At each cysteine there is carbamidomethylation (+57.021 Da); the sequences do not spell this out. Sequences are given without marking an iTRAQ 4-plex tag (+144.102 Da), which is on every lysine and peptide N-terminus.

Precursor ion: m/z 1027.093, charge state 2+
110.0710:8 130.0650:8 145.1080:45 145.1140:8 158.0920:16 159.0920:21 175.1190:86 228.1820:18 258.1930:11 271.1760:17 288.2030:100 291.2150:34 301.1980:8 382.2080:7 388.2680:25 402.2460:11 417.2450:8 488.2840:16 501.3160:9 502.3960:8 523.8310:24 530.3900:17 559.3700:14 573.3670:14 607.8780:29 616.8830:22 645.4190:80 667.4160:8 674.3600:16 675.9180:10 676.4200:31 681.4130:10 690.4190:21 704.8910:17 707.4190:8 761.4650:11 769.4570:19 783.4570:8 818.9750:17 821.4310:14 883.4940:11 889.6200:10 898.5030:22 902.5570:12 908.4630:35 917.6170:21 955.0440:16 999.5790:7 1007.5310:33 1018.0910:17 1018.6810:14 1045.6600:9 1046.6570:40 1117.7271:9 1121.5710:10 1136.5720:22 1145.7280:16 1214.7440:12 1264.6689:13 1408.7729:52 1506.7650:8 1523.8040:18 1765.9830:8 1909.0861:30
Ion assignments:
- 288.2030: y2
- 175.1190: y1
- 645.4190: b3
- 1408.7729: y10
- 145.1080: cleaved tag
- 1046.6570: b5
- 908.4630: y7
- 1007.5310: y8
- 607.8780: b7-H2O++
- 616.8830: b7++
- 1136.5720: y9
- 898.5030: y12++
- 159.0920: W immonium
- 690.4190: b8++
- 917.6170: b4
- 1523.8040: y11
- 271.1760: y2-NH3
- 818.9750: b10++
- 1018.0910: parent-H2O++
- 704.8910: y10++
- 530.3900: b2
- 488.2840: y4
- 1145.7280: b6
- 158.0920: y1-NH3
- 674.3600: y5
- 573.3670: b6++
- 821.4310: y6
- 1214.7440: b7-H2O
- 883.4940: b11++
- 402.2460: internal KE
- 258.1930: b1
- 889.6200: a4
- 681.4130: b8-H2O++
- 501.3160: internal KEV
- 1117.7271: a6
- 502.3960: a2
- 1506.7650: y11-NH3
- 1765.9830: b11
- 417.2450: y3
- 783.4570: b9++
Proposed sequence: LKDKEVSFWAELR (confident, 99%)
Modified residues: only the fixed ones
Molecular formula: C87[13C]9H153N22[15N]3O24
Intensity explained: 73%
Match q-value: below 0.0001
Species: Mus musculus

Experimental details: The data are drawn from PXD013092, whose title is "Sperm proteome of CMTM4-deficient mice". The sample material stems from Mus musculus. Digested with trypsin. Tandem mass spectra were obtained on Q Exactive.